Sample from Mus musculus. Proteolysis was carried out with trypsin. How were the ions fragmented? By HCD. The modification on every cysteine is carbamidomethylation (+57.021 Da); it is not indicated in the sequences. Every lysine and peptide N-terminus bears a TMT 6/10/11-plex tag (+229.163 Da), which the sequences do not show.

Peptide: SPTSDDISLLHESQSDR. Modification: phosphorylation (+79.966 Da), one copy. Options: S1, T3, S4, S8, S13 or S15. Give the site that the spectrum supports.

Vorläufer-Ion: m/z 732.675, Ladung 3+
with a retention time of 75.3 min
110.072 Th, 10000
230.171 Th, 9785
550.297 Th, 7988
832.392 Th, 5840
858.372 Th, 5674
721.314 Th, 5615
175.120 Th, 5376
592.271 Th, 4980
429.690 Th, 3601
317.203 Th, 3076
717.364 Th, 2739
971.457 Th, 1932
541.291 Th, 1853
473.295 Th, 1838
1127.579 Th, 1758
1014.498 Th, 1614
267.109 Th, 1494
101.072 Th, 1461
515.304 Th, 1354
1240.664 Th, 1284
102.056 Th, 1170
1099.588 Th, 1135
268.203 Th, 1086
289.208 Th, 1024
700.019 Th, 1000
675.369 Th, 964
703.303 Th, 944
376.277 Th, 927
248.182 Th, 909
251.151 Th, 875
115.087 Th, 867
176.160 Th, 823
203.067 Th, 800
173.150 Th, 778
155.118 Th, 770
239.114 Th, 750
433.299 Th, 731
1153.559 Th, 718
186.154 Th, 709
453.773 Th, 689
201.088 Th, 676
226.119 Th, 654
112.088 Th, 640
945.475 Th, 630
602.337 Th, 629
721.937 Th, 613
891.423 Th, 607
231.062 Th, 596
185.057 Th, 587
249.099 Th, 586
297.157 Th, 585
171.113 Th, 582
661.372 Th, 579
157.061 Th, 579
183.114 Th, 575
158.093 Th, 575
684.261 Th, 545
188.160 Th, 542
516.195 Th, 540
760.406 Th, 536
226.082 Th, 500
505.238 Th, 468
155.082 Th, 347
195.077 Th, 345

The ions b5 at 717.364, b6 at 832.392 and b7 at 945.475 fit S8 and not S4. There is a fit between b3 at 515.304, b5 at 717.364 and b6 at 832.392 and S8, and none between b3 at 515.304, b5 at 717.364 and b6 at 832.392 and T3. Looking at y5 at 592.271, y6 at 721.314 and y7 at 858.372, the match is with S8, not with S13. Site = S8; peptide = SPTSDDIS[Phospho]LLHESQSDR.

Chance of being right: 99%
Peak identities: 110.072 is imm H, 230.171 is tag ion, 832.392 is b6, 858.372 is y7, 721.314 is y6, 175.120 is y1, 592.271 is y5, 429.690 is y7^2, 317.203 is b1, 717.364 is b5, 971.457 is y8, 1127.579 is b9-H3PO4, 1014.498 is b8-H3PO4, 267.109 is int HE, 101.072 is imm Q, 515.304 is b3, 1240.664 is b10-H3PO4, 102.056 is imm E, 289.208 is a1, 700.019 is parent-H3PO4^3, 703.303 is y6-H2O, 251.151 is int LH, 203.067 is int SD, 239.114 is int HE-CO, 1153.559 is y10-H3PO4, 112.088 is imm R-NH3, 945.475 is b7, 602.337 is b4, 891.423 is y16-H3PO4^2, 231.062 is int DD, 185.057 is int SD-H2O, 249.099 is int HE-H2O, 158.093 is y1-NH3, 516.195 is int PTSDD, 505.238 is y4